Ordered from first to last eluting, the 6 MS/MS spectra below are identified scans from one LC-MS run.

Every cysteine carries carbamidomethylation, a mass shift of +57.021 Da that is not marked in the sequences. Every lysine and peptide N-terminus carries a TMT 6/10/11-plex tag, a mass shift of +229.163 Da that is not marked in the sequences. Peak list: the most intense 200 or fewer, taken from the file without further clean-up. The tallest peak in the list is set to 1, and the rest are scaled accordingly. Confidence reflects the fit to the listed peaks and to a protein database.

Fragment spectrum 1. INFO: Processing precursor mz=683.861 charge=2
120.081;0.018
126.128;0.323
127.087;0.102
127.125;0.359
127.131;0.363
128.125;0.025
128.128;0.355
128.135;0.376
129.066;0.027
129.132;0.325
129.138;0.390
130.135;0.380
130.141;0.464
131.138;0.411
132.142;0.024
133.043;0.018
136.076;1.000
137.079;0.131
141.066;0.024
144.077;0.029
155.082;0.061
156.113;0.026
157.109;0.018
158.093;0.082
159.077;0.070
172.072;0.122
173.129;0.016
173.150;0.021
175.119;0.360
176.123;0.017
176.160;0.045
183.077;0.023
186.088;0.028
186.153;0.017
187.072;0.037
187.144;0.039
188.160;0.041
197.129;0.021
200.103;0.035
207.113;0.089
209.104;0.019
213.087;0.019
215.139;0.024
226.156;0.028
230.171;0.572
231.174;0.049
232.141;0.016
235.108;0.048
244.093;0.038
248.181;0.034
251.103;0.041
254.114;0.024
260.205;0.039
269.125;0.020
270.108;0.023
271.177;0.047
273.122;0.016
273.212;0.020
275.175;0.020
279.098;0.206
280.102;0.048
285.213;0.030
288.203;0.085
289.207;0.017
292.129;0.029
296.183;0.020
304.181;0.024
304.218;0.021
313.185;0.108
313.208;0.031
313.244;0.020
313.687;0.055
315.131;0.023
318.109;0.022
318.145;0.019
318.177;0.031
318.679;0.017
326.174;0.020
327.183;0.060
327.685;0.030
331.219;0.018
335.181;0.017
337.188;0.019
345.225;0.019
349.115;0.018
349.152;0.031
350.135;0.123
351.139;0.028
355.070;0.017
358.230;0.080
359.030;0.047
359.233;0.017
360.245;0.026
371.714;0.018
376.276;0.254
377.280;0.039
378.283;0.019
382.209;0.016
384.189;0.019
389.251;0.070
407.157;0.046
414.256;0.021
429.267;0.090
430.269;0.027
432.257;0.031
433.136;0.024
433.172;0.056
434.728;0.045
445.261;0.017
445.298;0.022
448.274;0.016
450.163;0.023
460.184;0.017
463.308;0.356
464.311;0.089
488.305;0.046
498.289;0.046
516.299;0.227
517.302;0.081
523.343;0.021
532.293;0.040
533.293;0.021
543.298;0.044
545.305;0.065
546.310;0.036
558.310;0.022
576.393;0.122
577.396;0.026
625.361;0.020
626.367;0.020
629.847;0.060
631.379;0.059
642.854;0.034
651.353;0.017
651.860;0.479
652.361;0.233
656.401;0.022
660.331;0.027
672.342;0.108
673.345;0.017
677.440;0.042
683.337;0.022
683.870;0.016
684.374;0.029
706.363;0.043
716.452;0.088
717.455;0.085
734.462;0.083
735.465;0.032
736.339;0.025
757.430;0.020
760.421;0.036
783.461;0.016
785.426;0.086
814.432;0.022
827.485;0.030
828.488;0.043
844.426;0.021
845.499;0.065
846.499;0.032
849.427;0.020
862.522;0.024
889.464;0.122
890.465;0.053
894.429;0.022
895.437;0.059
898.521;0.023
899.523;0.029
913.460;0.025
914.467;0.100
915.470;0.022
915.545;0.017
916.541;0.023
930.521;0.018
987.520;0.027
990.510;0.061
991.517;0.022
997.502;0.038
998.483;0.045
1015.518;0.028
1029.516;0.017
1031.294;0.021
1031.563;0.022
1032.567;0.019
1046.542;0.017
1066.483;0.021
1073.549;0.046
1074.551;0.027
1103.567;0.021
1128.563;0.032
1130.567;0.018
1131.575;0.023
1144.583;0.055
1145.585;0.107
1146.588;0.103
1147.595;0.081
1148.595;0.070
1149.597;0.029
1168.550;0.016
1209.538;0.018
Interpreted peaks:
reporter	126.128
reporter	127.125
reporter	127.131
reporter	128.125
reporter	128.128
reporter	128.135
reporter	129.132
reporter	129.138
reporter	130.135
reporter	130.141
reporter	131.138
reporter iso1	132.142
y1-H2O	157.109
y1-NH3	158.093
y1	175.119
y1 iso1	176.123
tag ion	230.171
tag ion iso1	231.174
y2-NH3	271.177
y2	288.203
y2 iso1	289.207
y3	389.251
b2-CH4SO	414.256
b3-CH4SO	543.298
y5	631.379
p-CH4SO++	651.860
p-CH4SO++ iso1	652.361
b4-CH4SO	672.342
b4-CH4SO iso1	673.345
b4	736.339
y6	760.421
b5-CH4SO	785.426
b5	849.427
y7	889.464
y7 iso1	890.465
b6-CH4SO	914.467
b6-CH4SO iso1	915.470
y8	990.510
y8 iso1	991.517
b7-CH4SO	1015.518
Putative peptide: M[+15.9949]TEELETLR (probable, 90%)
Mods: oxidation on M1; Order not fixed by the main ion series: none

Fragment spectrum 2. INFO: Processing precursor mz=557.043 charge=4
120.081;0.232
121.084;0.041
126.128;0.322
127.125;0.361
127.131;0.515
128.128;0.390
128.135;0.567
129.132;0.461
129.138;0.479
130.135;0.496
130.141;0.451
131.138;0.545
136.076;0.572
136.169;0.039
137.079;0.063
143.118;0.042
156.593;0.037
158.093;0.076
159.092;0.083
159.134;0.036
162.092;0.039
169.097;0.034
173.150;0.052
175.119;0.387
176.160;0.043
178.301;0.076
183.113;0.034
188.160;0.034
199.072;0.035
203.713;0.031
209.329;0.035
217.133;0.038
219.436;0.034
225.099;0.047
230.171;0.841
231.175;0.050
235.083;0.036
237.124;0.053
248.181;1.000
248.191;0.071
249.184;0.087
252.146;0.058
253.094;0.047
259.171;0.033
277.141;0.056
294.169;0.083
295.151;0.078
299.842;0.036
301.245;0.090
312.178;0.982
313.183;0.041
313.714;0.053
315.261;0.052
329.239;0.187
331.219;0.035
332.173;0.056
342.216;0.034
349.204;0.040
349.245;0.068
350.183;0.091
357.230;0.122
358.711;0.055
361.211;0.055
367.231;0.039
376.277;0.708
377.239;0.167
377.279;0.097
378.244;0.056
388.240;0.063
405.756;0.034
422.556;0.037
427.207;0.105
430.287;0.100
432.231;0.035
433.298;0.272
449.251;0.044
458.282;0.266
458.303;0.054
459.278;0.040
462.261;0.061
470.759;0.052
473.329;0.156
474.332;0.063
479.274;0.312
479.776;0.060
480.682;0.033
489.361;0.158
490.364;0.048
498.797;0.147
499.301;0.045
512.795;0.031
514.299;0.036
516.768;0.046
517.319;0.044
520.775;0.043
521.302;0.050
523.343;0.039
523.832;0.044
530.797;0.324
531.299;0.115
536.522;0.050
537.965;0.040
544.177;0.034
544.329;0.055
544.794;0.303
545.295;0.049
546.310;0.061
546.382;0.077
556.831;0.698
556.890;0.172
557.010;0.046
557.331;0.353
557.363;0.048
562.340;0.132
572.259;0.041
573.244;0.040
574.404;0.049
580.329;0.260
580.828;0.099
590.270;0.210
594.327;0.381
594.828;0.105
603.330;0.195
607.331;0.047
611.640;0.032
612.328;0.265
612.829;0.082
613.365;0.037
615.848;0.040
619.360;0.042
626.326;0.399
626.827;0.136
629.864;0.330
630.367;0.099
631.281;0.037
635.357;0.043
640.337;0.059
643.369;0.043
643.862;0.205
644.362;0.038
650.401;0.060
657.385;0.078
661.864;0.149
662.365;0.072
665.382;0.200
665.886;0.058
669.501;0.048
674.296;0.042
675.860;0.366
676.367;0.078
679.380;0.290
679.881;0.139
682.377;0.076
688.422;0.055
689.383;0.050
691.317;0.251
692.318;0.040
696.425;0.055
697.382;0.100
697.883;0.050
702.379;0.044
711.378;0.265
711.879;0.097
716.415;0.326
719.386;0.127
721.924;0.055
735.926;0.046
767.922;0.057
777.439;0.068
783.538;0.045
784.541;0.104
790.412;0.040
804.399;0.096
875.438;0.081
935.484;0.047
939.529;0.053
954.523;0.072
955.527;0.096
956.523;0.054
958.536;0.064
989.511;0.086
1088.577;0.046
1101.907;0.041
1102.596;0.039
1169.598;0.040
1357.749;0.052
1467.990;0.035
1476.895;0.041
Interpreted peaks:
reporter	126.128
reporter	127.125
reporter	127.131
reporter	128.128
reporter	128.135
reporter	129.132
reporter	129.138
reporter	130.135
reporter	130.141
reporter	131.138
Imm-Y	136.076
Imm-Y iso1	137.079
y2++	156.593
y1-NH3	158.093
y1	175.119
tag ion	230.171
tag ion iso1	231.175
y2-H2O	294.169
y2-NH3	295.151
a1	301.245
y2	312.178
y2 iso1	313.183
b1	329.239
b4++	357.230
b5++	405.756
y3	427.207
a2	430.287
b2	458.282
b6-NH3++	470.759
b6++	479.274
b6++ iso1	479.776
b7++	544.794
b7++ iso1	545.295
y4-H2O	572.259
y4-NH3	573.244
y4	590.270
b8++	626.326
b8++ iso1	626.827
y5-NH3	674.296
b9++	675.860
b9++ iso1	676.367
y5	691.317
y5 iso1	692.318
b4-NH3	696.425
b10-H2O++	702.379
b10++	711.378
b10++ iso1	711.879
b11++	767.922
y6	804.399
y7	875.438
b6-H2O	939.529
b7	1088.577
b10-CH4SO	1357.749
Putative peptide: VEVRPM[+15.9949]MYVALTYDHR (probable, 90%); alternatively VEVRPMM[+15.9949]YVALTYDHR (unlikely, 5%)
The peaks do not settle the modification site.
Mods: oxidation on M6; Order not fixed by the main ion series: V3-R4

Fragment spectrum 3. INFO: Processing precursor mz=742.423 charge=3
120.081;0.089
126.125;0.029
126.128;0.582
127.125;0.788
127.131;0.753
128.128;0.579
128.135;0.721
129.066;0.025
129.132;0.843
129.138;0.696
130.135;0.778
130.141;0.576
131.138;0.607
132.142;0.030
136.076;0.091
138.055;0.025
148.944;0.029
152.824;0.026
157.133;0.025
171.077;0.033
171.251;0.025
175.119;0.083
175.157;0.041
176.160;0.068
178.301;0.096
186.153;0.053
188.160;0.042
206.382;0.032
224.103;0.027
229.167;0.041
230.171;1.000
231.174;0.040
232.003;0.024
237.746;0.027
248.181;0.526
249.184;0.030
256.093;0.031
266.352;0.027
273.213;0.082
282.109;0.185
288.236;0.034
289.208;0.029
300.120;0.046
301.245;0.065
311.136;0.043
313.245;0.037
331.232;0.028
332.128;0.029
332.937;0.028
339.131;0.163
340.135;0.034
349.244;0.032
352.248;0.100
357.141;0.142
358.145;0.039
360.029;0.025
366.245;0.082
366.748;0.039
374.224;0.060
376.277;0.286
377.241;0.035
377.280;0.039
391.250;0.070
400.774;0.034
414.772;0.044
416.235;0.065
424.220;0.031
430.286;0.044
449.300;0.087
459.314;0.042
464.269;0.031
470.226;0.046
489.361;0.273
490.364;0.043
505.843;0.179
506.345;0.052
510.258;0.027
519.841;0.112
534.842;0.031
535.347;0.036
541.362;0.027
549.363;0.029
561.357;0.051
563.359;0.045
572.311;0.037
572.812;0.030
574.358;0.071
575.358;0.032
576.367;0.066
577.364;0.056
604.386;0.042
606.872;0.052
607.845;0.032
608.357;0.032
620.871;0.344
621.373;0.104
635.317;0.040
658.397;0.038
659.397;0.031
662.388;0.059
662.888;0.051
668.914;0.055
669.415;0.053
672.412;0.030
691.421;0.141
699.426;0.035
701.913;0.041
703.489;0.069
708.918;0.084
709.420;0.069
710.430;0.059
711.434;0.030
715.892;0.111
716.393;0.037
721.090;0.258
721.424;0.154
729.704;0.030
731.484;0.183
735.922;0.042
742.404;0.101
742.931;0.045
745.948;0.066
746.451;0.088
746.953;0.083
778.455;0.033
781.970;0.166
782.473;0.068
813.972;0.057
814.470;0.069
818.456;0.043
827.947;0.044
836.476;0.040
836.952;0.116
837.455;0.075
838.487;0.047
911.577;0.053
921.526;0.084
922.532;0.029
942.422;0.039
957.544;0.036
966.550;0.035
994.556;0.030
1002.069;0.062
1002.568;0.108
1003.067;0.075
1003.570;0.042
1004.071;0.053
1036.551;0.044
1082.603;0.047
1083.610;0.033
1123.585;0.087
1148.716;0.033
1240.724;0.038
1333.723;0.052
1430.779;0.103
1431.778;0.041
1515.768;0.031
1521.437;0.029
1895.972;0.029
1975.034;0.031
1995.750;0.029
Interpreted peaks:
Imm-F	120.081
reporter	126.125
reporter	126.128
reporter	127.125
reporter	127.131
reporter	128.128
reporter	128.135
reporter	129.132
reporter	129.138
reporter	130.135
reporter	130.141
reporter	131.138
reporter iso1	132.142
tag ion	230.171
tag ion iso1	231.174
a1	289.208
b3++	366.245
b3++ iso1	366.748
b2	374.224
y1	376.277
y1 iso1	377.280
b4++	414.772
y2	489.361
y2 iso1	490.364
internal-PPISD	510.258
b6++	519.841
b7++	563.359
y3	604.386
b8++	620.871
b8++ iso1	621.373
y4	691.421
a3	703.489
p-CH4SO+++	721.090
p-CH4SO+++ iso1	721.424
b3	731.484
y5	838.487
y6-CH4SO	921.526
y6-CH4SO iso1	922.532
y7-CH4SO	1036.551
y8-CH4SO	1123.585
b8	1240.724
y10-CH4SO	1333.723
y11-CH4SO	1430.779
y11-CH4SO iso1	1431.778
Putative peptide: SGKPPISDM[+15.9949]FSDLK (confident, 99%)
Mods: oxidation on M9; Order not fixed by the main ion series: S1-G2, P5-I6

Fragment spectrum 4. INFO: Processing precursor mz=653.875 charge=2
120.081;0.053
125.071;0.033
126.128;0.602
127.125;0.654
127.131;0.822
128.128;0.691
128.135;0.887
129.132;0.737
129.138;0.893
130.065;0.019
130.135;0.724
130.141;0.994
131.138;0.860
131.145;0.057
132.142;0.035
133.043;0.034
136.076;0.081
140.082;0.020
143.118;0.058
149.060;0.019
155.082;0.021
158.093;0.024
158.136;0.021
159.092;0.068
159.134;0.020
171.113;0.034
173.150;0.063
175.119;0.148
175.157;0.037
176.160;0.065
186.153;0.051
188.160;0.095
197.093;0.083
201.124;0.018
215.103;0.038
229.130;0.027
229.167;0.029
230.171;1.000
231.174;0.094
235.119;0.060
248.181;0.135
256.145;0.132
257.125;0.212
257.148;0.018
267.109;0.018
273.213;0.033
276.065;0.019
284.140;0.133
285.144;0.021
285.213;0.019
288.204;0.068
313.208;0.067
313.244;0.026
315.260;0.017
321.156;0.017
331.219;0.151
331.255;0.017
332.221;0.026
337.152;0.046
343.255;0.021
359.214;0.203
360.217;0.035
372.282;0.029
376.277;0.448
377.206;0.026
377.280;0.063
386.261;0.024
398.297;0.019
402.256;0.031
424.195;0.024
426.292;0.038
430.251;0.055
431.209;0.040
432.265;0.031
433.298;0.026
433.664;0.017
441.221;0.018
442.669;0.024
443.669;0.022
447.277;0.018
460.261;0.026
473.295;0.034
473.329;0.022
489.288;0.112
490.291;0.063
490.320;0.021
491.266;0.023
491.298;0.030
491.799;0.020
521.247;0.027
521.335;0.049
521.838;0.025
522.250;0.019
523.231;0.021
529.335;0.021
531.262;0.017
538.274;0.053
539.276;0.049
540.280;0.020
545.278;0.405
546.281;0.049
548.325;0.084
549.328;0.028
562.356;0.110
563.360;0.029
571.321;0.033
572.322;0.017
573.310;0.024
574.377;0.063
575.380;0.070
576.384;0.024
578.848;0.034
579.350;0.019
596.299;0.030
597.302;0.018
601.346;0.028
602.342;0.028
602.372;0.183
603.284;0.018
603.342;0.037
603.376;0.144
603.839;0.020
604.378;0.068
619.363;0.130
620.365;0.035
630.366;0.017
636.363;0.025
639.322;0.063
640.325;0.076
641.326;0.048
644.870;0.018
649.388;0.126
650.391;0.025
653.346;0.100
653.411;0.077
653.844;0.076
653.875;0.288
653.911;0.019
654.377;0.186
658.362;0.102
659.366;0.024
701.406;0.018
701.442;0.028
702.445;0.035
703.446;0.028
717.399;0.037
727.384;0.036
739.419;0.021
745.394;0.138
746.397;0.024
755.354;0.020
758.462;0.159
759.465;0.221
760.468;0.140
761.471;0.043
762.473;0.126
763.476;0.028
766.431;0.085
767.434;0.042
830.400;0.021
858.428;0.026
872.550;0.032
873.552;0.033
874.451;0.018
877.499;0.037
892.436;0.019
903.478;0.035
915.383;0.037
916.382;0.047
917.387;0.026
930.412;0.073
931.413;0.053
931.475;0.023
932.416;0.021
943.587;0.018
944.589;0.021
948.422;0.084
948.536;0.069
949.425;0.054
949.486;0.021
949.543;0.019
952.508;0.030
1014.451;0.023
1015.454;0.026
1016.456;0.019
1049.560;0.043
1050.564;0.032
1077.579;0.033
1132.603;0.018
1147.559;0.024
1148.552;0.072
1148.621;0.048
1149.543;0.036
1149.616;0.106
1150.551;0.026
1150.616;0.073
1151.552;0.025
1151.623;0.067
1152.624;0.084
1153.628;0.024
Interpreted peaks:
reporter	126.128
reporter	127.125
reporter	127.131
reporter	128.128
reporter	128.135
reporter	129.132
reporter	129.138
reporter	130.135
reporter	130.141
reporter	131.138
reporter	131.145
reporter iso1	132.142
Imm-W	159.092
tag ion	230.171
tag ion iso1	231.174
a1	331.219
a1 iso1	332.221
b1	359.214
b1 iso1	360.217
y1	376.277
y1 iso1	377.280
a2	402.256
b2	430.251
b3	545.278
b3 iso1	546.281
y2	562.356
y2 iso1	563.360
a4	630.366
p-H2O++	644.870
y3	649.388
y3 iso1	650.391
p++	653.875
p++ iso1	654.377
b4	658.362
b4 iso1	659.366
a5	717.399
b5-H2O	727.384
b5	745.394
b5 iso1	746.397
y4	762.473
y4 iso1	763.476
y5	877.499
a6	903.478
b6	931.475
y6	948.536
y6 iso1	949.543
Putative peptide: EADLSWK (confident, 99%)
Mods: only the fixed ones; Order not fixed by the main ion series: none
Likely interfering peptide: TTGLVGLAVCDTPHER, charge 3, m/z 652.35; its peaks: y1 175.119, b2 432.265, y3 441.221, b3 489.288, y4 538.274, b4 602.372, y5 639.322, b5 701.442, b6 758.462

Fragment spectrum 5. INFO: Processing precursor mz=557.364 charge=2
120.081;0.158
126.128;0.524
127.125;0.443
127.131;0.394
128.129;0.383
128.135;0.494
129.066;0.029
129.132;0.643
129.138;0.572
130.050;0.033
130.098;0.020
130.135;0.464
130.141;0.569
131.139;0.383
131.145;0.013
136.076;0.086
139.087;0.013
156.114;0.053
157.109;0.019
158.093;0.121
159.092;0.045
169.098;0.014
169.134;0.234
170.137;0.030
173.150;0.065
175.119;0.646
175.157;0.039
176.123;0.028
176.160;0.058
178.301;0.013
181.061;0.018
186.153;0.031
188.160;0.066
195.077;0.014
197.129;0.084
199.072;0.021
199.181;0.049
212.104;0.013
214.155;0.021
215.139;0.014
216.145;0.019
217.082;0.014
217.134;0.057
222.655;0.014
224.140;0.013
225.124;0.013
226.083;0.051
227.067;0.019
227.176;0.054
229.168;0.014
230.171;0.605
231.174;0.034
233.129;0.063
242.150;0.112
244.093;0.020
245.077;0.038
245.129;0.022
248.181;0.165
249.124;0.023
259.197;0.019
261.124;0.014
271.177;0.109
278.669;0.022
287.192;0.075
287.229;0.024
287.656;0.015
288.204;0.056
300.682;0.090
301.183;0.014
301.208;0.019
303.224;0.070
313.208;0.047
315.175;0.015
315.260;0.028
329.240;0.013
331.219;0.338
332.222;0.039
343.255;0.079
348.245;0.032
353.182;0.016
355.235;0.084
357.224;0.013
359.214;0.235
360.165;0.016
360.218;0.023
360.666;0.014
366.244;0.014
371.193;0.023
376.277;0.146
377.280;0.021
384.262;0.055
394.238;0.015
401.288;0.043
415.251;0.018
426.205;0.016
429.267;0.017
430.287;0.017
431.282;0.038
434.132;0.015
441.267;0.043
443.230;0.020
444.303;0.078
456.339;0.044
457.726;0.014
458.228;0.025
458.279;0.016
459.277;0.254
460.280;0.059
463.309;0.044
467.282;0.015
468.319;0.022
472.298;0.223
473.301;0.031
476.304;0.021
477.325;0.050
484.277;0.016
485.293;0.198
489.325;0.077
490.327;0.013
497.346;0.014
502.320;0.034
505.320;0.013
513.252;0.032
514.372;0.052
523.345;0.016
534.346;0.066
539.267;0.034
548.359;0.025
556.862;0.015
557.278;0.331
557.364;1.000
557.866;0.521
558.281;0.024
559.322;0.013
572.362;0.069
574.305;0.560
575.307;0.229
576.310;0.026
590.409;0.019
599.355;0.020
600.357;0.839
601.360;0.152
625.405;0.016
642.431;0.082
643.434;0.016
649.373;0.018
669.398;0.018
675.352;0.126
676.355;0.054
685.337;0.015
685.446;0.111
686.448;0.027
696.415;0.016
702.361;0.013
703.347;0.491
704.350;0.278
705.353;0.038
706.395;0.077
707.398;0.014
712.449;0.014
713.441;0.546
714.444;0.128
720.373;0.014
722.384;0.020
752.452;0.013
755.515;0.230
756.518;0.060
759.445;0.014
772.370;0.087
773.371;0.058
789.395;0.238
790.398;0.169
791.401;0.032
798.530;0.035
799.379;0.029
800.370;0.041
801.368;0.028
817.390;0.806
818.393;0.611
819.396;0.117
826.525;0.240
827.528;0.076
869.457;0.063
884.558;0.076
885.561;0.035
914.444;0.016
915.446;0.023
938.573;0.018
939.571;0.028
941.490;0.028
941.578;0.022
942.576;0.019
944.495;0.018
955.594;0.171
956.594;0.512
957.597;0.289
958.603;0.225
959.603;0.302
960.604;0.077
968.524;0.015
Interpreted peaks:
reporter	126.128
reporter	127.125
reporter	127.131
reporter	128.129
reporter	128.135
reporter	129.132
reporter	129.138
reporter	130.135
reporter	130.141
reporter	131.139
reporter	131.145
y1-H2O	157.109
y1-NH3	158.093
y1	175.119
y1 iso1	176.123
tag ion	230.171
tag ion iso1	231.174
y2-NH3	271.177
y2	288.204
y5-NH3++	313.208
a1	331.219
a1 iso1	332.222
internal-IQI	355.235
b1	359.214
b1 iso1	360.218
y3-NH3	384.262
y3	401.288
a2	444.303
internal-IQIL	468.319
b2	472.298
b2 iso1	473.301
y4-NH3	497.346
y4	514.372
p-H2O++	548.359
p++	557.364
p++ iso1	557.866
a3	572.362
b3	600.357
b3 iso1	601.360
y5-NH3	625.405
y5	642.431
y5 iso1	643.434
a4	685.446
a4 iso1	686.448
b4-NH3	696.415
b4	713.441
b4 iso1	714.444
y6	755.515
y6 iso1	756.518
a5	798.530
b5	826.525
b5 iso1	827.528
Putative peptide: EIQILLR (confident, 99%)
Mods: only the fixed ones; Order not fixed by the main ion series: none

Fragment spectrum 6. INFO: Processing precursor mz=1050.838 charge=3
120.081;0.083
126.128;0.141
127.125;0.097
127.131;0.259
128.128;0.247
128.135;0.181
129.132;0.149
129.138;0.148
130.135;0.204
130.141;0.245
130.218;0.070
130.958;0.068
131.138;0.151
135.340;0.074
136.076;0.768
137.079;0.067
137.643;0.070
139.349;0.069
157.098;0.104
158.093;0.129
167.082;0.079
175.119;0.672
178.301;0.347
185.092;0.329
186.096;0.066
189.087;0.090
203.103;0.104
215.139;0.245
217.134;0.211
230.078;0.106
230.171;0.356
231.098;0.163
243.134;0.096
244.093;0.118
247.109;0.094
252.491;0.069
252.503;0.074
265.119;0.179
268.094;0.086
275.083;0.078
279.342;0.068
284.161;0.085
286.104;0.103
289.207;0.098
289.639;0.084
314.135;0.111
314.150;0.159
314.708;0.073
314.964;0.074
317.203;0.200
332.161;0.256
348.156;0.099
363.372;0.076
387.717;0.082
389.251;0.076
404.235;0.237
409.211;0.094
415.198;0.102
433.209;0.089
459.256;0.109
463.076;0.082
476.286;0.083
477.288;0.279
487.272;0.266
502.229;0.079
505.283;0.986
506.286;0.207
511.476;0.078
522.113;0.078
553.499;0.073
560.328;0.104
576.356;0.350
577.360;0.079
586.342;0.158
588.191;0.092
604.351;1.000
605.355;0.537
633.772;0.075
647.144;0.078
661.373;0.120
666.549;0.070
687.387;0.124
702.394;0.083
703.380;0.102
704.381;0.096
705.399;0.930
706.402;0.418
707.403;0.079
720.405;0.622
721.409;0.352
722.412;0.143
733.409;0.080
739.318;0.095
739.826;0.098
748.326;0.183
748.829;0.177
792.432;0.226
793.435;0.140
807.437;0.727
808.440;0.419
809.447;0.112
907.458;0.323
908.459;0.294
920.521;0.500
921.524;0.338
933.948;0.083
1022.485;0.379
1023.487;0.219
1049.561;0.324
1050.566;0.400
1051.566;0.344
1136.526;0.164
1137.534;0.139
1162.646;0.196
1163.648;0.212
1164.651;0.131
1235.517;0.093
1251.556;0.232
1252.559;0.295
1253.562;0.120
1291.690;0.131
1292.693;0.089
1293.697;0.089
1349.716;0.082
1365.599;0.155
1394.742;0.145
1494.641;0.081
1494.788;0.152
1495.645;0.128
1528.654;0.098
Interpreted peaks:
Imm-F	120.081
reporter	126.128
reporter	127.125
reporter	127.131
reporter	128.128
reporter	128.135
reporter	129.132
reporter	129.138
reporter	130.135
reporter	130.141
reporter	131.138
Imm-Y	136.076
Imm-Y iso1	137.079
internal-SP-CO	157.098
y1-NH3	158.093
internal-SP-H2O	167.082
y1	175.119
internal-SP	185.092
internal-SP iso1	186.096
internal-ST	189.087
internal-TT	203.103
internal-TI	215.139
internal-DN	230.078
tag ion	230.171
internal-TE	231.098
internal-EL	243.134
internal-NE	244.093
internal-YT-H2O	247.109
internal-YT	265.119
a1	289.207
internal-SPF-H2O	314.150
b1	317.203
internal-SPF	332.161
y3	389.251
b2	404.235
internal-PFST	433.209
y4-NH3	459.256
y4	476.286
a3	477.288
b3-H2O	487.272
b3	505.283
b3 iso1	506.286
a4	576.356
a4 iso1	577.360
b4-H2O	586.342
b4	604.351
b4 iso1	605.355
b5-H2O	687.387
y6-H2O	702.394
y6-NH3	703.380
b5	705.399
b5 iso1	706.402
b5 iso2	707.403
y6	720.405
y6 iso1	721.409
y6 iso2	722.412
b6	792.432
b6 iso1	793.435
y7	807.437
y7 iso1	808.440
y7 iso2	809.447
b7	907.458
b7 iso1	908.459
y8	920.521
y8 iso1	921.524
b8	1022.485
b8 iso1	1023.487
b9	1136.526
b9 iso1	1137.534
y10	1162.646
y10 iso1	1163.648
y10 iso2	1164.651
b10	1251.556
b10 iso1	1252.559
b10 iso2	1253.562
y11	1291.690
y11 iso1	1292.693
y11 iso2	1293.697
b11	1365.599
b12	1494.641
b12 iso1	1495.645
Putative peptide: SSTVTSDDNDNEYTTELELSPFSTIR (confident, 99%)
Mods: only the fixed ones; Order not fixed by the main ion series: Y13-T15, L17-E18, P21-F22, T24-I25

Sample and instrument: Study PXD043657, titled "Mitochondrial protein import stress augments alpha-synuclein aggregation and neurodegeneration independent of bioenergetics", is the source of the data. The origin of the sample is Mus musculus. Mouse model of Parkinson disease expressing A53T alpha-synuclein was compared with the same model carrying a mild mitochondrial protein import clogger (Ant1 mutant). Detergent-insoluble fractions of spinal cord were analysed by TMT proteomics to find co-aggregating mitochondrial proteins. Sample conditions: material: spinal cord, Triton X-100 insoluble fraction; extract: 0.5% Triton X-100 insoluble fraction. Proteolysis was carried out with trypsin. Recorded on Orbitrap Fusion Lumos.